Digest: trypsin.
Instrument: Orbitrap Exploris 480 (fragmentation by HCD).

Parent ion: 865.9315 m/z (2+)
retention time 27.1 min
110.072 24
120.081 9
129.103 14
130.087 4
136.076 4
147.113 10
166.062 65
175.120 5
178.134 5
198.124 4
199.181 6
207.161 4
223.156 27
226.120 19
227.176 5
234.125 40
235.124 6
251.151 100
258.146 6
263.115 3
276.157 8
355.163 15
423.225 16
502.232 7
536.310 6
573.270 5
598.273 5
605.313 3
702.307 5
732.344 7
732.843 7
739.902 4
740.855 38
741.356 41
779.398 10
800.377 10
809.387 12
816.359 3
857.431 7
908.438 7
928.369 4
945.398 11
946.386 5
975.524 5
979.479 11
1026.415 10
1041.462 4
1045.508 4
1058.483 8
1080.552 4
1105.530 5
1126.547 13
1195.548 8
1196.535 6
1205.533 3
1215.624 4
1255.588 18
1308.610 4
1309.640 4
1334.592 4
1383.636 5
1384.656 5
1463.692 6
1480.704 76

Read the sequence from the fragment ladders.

Precursor at m/z 865.9315 and 2+, hence neutral mass 1729.848 Da.

Beginning at water plus a proton (19.018), read the y ions from the C-terminus:
y1 147.113: +128.095 = K
y2 276.157: +129.044 = E
y3 423.225: +147.068 = F
y4 536.310: +113.085 = L/I
y6 779.398: +243.088 = possibly D + Q, or E + N, or G + W (order not shown)
y7 908.438: +129.040 = E
y8 979.479: +71.041 = A
y9 1126.547: +147.068 = F
y10 1255.588: +129.041 = E
y11 1383.636: +128.048 = Q
y12 1480.704: +97.068 = P
The last y ion falls 250.15 short of MH+, which corresponds to possibly H + L/I (order not shown)

b series read N-terminus first; origin at a proton (1.007):
b2 251.151: +250.144 = possibly H + L/I (order not shown)
b 605.313: +354.162 = a gap of unknown composition
b 1195.548: +590.235 = a gap of unknown composition

Partial sequence: [250.144]PQEFAE[243.088]LFEK. L is written for L/I.

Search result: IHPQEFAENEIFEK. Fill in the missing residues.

IH accounts for the 250.144 gap (calc. 250.143).
NE accounts for the 243.088 gap (calc. 243.086).
The whole peptide comes to 1729.831 Da, against 1729.848 measured.

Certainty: very high, 99%
Peak annotations: 251.151 b2, 1480.704 y12, 741.356 y12^2+i, 740.855 y12^2, 223.156 a2, 110.072 imm H, 226.120 int(PQ), 1255.588 y10, 423.225 y3, 355.163 int(PQE), 129.103 y1-H2O, 1126.547 y9, 809.387 y13^2, 979.479 y8, 147.113 y1, 800.377 y13-H2O^2, 779.398 y6, 120.081 imm F, 276.157 y2, 1195.548 b10, 908.438 y7, 502.232 int(PQEF), 732.843 y12-NH3^2+i, 732.344 y12-NH3^2, 536.310 y4, 258.146 y2-H2O, 1463.692 y12-NH3, 702.307 int(PQEFAE), 1383.636 y11, 598.273 b10^2, 573.270 int(PQEFA), 130.087 y1-NH3, 198.124 int(PQ-CO), 605.313 b5